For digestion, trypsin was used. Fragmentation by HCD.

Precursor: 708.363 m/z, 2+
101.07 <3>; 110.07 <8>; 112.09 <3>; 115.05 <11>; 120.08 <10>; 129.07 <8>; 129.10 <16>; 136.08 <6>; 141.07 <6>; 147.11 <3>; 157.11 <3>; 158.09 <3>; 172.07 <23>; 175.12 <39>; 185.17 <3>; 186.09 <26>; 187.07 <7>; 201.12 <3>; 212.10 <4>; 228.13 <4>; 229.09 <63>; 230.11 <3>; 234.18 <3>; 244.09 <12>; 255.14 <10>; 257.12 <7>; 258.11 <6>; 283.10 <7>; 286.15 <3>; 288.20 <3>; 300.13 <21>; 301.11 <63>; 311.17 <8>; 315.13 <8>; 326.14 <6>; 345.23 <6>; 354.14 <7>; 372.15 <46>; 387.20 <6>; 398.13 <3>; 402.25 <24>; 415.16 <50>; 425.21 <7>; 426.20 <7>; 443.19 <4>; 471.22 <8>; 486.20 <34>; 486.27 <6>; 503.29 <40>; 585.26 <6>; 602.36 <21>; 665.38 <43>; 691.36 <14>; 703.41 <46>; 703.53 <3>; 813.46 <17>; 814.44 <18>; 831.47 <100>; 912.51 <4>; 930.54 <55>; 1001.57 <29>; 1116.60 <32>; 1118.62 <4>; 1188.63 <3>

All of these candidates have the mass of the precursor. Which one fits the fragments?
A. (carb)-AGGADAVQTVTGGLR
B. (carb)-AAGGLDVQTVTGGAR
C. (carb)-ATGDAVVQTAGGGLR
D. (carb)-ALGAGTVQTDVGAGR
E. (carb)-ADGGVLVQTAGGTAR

Candidate A, (carb)-AGGADAVQTVTGGLR. Matched b and y fragment ions: 18 for A, 5 for B, 5 for C, 3 for D and 3 for E.

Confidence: confident, 99%
Ion assignments:
175.12 → y1
288.20 → y2
345.23 → y3
402.25 → y4
503.29 → y5
602.36 → y6
703.41 → y7
831.47 → y8
930.54 → y9
1001.57 → y10
1116.60 → y11
115.05 → b1
172.07 → b2
229.09 → b3
300.13 → b4
415.16 → b5
486.20 → b6
585.26 → b7
157.11 → y1-H2O
158.09 → y1-NH3
486.27 → y5-NH3
813.46 → y8-H2O
814.44 → y8-NH3
129.07 → int GA
186.09 → int GGA
187.07 → int AD
201.12 → int TV
212.10 → int QT-H2O
228.13 → int VQ
230.11 → int QT
244.09 → int GAD
258.11 → int ADA
301.11 → int GGAD
315.13 → int GADA
101.07 → imm(Q)
112.09 → imm(R-NH3)